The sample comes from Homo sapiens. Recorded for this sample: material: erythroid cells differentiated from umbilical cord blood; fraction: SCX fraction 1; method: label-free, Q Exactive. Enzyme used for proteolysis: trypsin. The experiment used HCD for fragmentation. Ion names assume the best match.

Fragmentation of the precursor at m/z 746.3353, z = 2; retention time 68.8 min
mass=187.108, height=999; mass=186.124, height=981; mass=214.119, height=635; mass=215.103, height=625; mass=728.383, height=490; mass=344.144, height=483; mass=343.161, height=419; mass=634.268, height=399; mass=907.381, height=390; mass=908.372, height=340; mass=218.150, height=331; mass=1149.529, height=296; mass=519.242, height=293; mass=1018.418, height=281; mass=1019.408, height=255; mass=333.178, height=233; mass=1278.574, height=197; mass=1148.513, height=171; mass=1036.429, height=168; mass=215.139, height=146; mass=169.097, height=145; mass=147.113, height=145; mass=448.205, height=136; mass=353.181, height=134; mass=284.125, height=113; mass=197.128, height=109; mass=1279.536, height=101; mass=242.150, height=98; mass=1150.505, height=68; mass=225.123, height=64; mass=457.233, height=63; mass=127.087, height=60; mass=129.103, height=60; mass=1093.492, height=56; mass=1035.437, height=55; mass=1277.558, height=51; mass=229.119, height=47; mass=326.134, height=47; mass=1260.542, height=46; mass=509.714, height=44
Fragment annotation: 129.103 y1-H2O | 147.113 y1 | 186.124 a2 | 214.119 b2 | 218.150 y2 | 229.119 internal VE | 326.134 b3-NH3 | 333.178 y3 | 343.161 b3 | 448.205 y4 | 509.714 y9-H2O²⁺ | 519.242 y5 | 634.268 y6 | 907.381 y8 | 1018.418 y9-H2O | 1019.408 y9-NH3 | 1036.429 y9 | 1260.542 y11-H2O
Proposed peptide: NVELQ[Deamidated]C[Carbamidomethyl]LDADDAK
Probability correct: 75%
Alternatives: N[Deamidated]VELQC[Carbamidomethyl]LDADDAK, probability 25%
Protein match: Band 3 anion transport protein (SLC4A1, P02730)
Measured neutral mass: 1490.656 Da